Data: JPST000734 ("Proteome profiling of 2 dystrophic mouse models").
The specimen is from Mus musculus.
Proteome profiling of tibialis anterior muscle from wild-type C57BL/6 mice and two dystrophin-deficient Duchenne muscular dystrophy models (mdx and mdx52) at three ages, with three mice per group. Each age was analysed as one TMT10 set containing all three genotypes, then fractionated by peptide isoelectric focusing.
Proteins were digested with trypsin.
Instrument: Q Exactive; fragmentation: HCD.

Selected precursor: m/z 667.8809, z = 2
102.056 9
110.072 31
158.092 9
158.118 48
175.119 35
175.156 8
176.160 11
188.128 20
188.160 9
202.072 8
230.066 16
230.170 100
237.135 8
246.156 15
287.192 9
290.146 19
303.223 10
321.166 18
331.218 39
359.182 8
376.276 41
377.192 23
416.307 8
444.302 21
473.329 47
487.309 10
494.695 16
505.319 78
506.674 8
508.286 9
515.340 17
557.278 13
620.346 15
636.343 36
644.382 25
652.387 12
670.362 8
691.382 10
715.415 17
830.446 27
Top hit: [TMT6plex]-TIAEAN[Deamidated]EK[TMT6plex] 0.99
Formula: C52[13C]8H101N11[15N]2O20 | Backbone bonds with an ion: 7 of 7 | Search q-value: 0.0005 | Source protein: Laminin subunit gamma-1 (Lamc1, P02468) | Protein positions: 1395-1402
Ions assigned: 102.06 = imm E | 230.17 = cleaved tag | 303.22 = a1 | 331.22 = b1 | 376.28 = y1 | 416.31 = a2 | 444.30 = b2 | 487.31 = y2-H2O | 505.32 = y2 | 515.34 = b3 | 620.35 = y3 | 644.38 = b4 | 691.38 = y4 | 715.42 = b5 | 830.45 = b6